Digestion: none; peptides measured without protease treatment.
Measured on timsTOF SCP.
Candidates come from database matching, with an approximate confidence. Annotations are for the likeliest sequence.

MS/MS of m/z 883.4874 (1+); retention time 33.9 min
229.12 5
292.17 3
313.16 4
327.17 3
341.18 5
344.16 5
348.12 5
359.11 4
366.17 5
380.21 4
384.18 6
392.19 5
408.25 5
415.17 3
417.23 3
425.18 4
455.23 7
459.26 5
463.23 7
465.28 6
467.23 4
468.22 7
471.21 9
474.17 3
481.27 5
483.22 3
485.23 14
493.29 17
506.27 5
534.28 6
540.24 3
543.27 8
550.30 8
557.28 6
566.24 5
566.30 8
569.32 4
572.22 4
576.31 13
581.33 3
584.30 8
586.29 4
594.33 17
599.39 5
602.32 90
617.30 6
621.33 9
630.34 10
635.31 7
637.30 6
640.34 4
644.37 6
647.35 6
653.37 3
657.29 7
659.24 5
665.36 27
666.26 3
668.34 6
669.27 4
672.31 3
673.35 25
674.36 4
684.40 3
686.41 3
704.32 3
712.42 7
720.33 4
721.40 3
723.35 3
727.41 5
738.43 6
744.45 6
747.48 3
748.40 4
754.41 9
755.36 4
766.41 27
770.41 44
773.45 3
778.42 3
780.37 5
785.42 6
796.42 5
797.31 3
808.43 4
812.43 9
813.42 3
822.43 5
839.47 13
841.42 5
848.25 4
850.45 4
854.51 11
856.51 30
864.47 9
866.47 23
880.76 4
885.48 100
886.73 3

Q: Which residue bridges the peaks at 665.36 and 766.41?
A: With a residue mass of 101.05, threonine (T) matches the gap of 101.05.

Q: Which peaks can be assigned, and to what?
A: 602.32 y6 | 673.35 y7 +A | 770.41 y8 +P | 594.33 b6 | 665.36 b7 +A | 766.41 b8 +T | 584.30 y6-H2O | 576.31 b6-H2O | 647.35 b7-H2O | 748.40 b8-H2O | 866.47 precursor-NH3 | 384.18 internal-APNT | 485.23 internal-PNTAT | 674.36 y7 isotope

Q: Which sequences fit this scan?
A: LPAPNTATV (confident, 99%)

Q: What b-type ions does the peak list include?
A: b6, b7 and b8.

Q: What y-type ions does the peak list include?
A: y6, y7 and y8.

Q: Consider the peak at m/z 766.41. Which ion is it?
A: Ion b8 is the peak at m/z 766.41: the first 8 residues (LPAPNTAT), charge 1+.